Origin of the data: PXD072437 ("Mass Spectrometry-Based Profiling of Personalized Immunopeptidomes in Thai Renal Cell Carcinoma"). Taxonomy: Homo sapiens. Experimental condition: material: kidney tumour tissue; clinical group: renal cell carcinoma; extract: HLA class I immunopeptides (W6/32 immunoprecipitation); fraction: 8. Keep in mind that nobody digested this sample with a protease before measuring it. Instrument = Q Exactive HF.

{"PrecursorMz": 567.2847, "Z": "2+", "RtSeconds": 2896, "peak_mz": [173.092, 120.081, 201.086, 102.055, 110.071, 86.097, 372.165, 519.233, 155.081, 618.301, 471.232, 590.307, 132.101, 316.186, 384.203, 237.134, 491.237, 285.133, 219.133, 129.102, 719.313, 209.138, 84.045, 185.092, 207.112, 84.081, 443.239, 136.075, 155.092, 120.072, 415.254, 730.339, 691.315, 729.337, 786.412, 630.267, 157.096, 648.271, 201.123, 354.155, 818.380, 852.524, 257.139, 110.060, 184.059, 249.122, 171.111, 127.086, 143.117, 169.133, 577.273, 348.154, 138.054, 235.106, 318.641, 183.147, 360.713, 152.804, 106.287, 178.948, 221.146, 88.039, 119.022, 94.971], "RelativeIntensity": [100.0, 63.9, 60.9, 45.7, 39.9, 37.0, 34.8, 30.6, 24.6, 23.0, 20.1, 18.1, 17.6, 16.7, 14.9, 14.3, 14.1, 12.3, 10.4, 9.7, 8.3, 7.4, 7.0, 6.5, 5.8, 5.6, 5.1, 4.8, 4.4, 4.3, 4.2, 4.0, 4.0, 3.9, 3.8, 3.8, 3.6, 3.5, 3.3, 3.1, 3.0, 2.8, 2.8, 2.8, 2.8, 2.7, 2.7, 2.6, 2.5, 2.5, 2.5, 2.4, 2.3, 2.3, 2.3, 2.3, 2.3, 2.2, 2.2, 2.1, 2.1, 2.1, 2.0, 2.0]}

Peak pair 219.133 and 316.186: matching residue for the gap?
Between the peaks lies a gap of 97.053, matching proline (P), for which the residue mass is 97.053.

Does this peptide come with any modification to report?
No.

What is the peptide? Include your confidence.
AEFSFHVPSL - very high

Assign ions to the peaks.
a2 = 173.092, immonium F = 120.081, b2 = 201.086, immonium E = 102.055, immonium H = 110.071, immonium L/I = 86.097, int(SFH) = 372.165, int(FSFH) = 519.233, int(SFHV) = 471.232, y1 = 132.101, y3 = 316.186, int(FHV) = 384.203, int(HV) = 237.134, int(FH) = 285.133, y2 = 219.133, b6 = 719.313, int(HV-CO) = 209.138, immonium E-H2O = 84.045, int(PS) = 185.092, int(FS-CO) = 207.112, y4 = 415.254, a6 = 691.315, y7 = 786.412, int(PS-CO) = 157.096, y2-H2O = 201.123, int(SFH-H2O) = 354.155, b7 = 818.380, int(FH-CO) = 257.139, b3 = 348.154, int(FS) = 235.106

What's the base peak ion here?
That peak, m/z 173.092, is a2: the first 2 residues (AE), charge 1+, minus CO.

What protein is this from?
Ester hydrolase C11orf54 (C11orf54, Q9H0W9), residues 4 to 13.